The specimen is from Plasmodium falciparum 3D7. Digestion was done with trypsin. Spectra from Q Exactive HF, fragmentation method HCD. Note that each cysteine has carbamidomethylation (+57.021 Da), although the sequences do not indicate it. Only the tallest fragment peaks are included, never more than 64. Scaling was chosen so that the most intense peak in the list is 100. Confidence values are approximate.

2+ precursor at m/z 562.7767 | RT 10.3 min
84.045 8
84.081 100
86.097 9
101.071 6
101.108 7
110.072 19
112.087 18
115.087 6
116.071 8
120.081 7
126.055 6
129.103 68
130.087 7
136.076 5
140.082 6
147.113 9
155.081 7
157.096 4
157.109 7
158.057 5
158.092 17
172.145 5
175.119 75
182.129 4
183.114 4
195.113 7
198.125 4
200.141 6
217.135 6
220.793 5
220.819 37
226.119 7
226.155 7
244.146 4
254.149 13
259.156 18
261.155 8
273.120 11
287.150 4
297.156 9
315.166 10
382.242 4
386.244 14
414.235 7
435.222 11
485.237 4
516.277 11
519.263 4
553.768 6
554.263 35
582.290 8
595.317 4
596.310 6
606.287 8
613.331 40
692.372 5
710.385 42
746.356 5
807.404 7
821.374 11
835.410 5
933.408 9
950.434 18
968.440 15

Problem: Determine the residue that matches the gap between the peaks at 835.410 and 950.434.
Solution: Observed 115.024, residue mass 115.027, matched to aspartate (D).

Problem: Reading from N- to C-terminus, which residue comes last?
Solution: The residue is arginine (R).

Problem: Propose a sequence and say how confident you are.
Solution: RFSQGTSADR (prob. 0.99)

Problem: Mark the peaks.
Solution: 175.119 y1, 606.287 y6, 821.374 y8, 968.440 y9, 519.263 b4, 835.410 b8, 950.434 b9, 157.109 y1-H2O, 158.092 y1-NH3, 273.120 y2-NH3, 287.150 b2-NH3, 746.356 b7-H2O, 933.408 b9-NH3, 553.768 p-H2O^2, 554.263 p-NH3^2, 84.045 immonium Q-NH3, 101.071 immonium Q, 112.087 immonium R-NH3, 120.081 immonium F

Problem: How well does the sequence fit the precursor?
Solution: That is an error of +1.6 ppm, since the calculated m/z is 562.7758.

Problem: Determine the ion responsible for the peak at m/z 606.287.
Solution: The peak at m/z 606.287 belongs to y6, i.e. the last 6 residues (GTSADR), charge 1+.